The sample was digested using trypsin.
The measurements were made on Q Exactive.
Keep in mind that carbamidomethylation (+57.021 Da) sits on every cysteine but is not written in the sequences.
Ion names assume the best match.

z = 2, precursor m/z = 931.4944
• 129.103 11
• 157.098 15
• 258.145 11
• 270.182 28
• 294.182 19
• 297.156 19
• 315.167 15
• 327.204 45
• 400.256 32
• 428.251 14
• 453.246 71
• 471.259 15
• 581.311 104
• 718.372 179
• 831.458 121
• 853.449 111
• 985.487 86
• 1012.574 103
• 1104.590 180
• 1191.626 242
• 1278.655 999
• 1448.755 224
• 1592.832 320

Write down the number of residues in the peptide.
The peptide is 18 residues long.

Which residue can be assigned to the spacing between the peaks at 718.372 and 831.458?
The distance between the peaks is 113.086, which fits the residue mass of leucine or isoleucine (L/I), 113.084.

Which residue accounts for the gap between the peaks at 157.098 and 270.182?
The interval measures 113.084 and matches leucine or isoleucine (L/I), residue mass 113.084.

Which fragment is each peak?
129.103 (a1), 157.098 (b1), 258.145 (internal LGS), 270.182 (b2), 294.182 (y2), 315.167 (internal LGSG), 327.204 (b3), 453.246 (b5-H2O), 471.259 (b5), 581.311 (y5), 718.372 (y6), 831.458 (y7), 853.449 (y17++), 1104.590 (y10), 1191.626 (y11), 1278.655 (y12), 1448.755 (y14)

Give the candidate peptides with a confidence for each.
[Carbamyl]-ILGSGISSSSVLHGMVFK
Confidence: probable, 85%